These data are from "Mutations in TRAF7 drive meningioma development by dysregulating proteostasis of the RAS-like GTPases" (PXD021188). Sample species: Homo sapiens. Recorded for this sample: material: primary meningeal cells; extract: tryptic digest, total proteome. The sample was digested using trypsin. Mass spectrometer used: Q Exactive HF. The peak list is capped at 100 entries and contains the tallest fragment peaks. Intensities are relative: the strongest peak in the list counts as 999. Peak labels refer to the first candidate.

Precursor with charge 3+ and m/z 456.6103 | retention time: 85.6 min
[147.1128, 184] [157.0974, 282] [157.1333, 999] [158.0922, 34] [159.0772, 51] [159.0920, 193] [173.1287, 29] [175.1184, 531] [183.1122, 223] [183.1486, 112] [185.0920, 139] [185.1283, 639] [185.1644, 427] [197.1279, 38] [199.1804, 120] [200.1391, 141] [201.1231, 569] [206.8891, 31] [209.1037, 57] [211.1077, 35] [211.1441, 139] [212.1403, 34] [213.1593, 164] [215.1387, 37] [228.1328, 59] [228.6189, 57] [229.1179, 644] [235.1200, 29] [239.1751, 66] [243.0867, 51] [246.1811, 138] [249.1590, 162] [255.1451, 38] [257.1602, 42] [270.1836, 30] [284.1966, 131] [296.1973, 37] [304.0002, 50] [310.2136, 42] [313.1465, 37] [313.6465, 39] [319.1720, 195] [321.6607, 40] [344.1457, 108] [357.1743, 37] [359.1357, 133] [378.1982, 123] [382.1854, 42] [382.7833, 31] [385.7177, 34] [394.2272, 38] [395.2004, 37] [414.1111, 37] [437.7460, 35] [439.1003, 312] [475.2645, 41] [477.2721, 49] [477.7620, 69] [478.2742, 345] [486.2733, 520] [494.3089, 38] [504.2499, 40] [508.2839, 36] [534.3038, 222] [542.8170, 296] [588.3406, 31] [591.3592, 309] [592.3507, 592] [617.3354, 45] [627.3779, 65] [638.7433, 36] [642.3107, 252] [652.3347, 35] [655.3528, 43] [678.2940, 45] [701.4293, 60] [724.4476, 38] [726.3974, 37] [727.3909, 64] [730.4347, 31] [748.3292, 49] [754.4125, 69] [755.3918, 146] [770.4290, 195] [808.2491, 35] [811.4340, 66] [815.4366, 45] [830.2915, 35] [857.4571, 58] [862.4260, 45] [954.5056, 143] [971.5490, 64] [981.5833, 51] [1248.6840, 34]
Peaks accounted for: y1 +R = 175.1184, y4 +PYV = 534.3038, y6++ +PR = 394.2272, y7++ +S = 437.7460, y8 +P = 971.5490, y8++ = 486.2733, y9++ +L = 542.8170, y10++ +V = 592.3507, b2 +AL = 185.1283, b3 +V = 284.1966, y1-NH3 = 158.0922, y2-NH3 = 257.1602, y6-NH3 = 770.4290, y6-NH3++ = 385.7177, y7-NH3 = 857.4571, y8-NH3 = 954.5056, y8-H2O++ = 477.2721, y8-NH3++ = 477.7620, a2 = 157.1333, internal VLP = 310.2136
Peptide matches: {"ALVLPSPRPYVR": 0.99}
Chemical formula: C64H106N18O15
Backbone bonds with an ion: 7 of 11
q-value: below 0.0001
From protein: DNA ligase 1 (LIG1, P18858)
Taxon: Homo sapiens
Measured neutral mass: 1366.809 Da